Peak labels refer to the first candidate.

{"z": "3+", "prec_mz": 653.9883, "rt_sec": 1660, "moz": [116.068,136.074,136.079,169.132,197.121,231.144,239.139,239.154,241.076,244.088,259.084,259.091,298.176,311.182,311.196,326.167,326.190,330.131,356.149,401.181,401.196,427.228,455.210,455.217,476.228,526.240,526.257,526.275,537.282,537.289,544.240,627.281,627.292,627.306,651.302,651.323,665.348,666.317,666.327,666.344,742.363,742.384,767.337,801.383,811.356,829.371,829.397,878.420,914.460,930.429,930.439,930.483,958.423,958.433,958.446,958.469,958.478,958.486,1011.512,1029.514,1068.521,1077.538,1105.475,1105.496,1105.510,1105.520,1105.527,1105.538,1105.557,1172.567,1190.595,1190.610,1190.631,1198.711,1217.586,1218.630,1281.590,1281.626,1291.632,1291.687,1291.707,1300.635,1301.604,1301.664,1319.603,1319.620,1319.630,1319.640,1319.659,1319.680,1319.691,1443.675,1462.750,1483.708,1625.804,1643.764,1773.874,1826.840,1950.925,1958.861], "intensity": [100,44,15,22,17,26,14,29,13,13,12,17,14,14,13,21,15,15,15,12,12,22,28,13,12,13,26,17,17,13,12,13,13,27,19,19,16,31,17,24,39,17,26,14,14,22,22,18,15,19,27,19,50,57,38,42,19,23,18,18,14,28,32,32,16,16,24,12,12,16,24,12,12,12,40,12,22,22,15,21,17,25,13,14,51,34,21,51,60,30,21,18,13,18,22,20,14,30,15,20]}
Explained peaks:
- 116.07: y1 +P
- 742.36: y7
- 311.18: b3 +GPR
- 537.28: b5 +PE
- 666.32: b6 +E
- 829.37: b7 +Y
- 958.42: b8 +E
- 1105.50: b9 +F
- 1319.63: b11 +LT
- 1773.87: b15
- 526.26: y5-H2O
- 811.36: b7-H2O
- 1301.60: b11-H2O
- 651.30: b11-H2O 2+
- 878.42: b15-H2O 2+
- 1826.84: b16-H2O
- 801.38: a7
- 930.43: a8
- 1291.63: a11
- 298.18: internal TPV
- 326.17: internal PVE
- 330.13: internal EEA
- 356.15: internal PEE
- 455.21: internal PVEE
- 136.07: immonium Y
Best candidate: GPRPEEYEFLTPVEEAP
Assignment confidence: near certain, 99%
Other possibilities: -
Mods: none
Formula: C89H130N20O30
Calculated monoisotopic mass: 1958.9262 Da
Mass error: +8.6 ppm
Share of listed intensity explained: 29%
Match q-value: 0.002
Source protein: Rho GDP-dissociation inhibitor 2 (ARHGDIB, P52566)
Protein positions: 147-163
Observed mass: 1958.943 Da
Order taken from the database: G1-R3, P4-E5, P12-E15

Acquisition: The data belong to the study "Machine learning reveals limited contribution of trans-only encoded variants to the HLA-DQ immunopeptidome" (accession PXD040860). Origin (species): Homo sapiens. Sample details: run type: fraction series; strain: IHW09023; material: HLA-homozygous B lymphoblastoid cells; medium: RPMI with 15% fetal bovine serum and sodium pyruvate; extract: HLA-DQ-bound peptides (SPVL3 antibody affinity eluate); fraction: RP-HPLC fraction 23. The peptides under study were measured in the absence of a protease digestion step. Acquisition instrument: TripleTOF 5600.